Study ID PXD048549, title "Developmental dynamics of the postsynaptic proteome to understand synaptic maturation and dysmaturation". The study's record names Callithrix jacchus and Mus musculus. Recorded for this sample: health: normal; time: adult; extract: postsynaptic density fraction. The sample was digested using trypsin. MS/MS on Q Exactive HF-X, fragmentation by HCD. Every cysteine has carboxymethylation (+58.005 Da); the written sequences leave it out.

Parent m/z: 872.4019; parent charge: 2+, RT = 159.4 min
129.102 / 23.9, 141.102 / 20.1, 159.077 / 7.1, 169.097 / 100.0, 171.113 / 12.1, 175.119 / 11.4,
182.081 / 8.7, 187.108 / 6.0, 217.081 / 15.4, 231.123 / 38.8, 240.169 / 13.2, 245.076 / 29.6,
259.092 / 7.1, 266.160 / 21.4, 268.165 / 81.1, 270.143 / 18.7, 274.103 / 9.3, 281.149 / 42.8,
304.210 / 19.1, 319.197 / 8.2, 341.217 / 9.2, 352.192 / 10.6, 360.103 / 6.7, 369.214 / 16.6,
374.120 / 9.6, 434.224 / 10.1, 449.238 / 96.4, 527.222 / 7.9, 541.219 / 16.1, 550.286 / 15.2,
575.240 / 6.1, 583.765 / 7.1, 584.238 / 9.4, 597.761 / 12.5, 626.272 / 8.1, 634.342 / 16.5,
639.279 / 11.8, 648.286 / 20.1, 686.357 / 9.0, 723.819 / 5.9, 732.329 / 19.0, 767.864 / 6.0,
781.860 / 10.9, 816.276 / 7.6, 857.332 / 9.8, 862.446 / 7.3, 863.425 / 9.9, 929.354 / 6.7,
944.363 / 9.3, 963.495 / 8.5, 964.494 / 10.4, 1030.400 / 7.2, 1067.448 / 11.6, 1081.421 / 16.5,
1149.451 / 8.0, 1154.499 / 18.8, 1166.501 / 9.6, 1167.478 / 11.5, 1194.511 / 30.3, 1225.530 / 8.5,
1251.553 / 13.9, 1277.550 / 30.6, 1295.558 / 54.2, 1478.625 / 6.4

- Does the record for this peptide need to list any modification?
  No.

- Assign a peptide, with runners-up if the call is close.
  KHNNCMASHLTPAVY
Certainty: 0.99
Competing matches: -

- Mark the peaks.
  182.081: y1, 281.149: y2, 352.192: y3, 449.238: y4, 550.286: y5, 1478.625: y13, 266.160: b2, 857.332: b7, 944.363: b8, 1081.421: b9, 541.219: b9²⁺, 1194.511: b10, 597.761: b10²⁺, 1295.558: b11, 648.286: b11²⁺, 732.329: b13²⁺, 781.860: b14²⁺, 1277.550: b11-H2O, 639.279: b11-H2O²⁺, 723.819: b13-NH3²⁺, 268.165: PAV internal, 270.143: TPA internal, 369.214: TPAV internal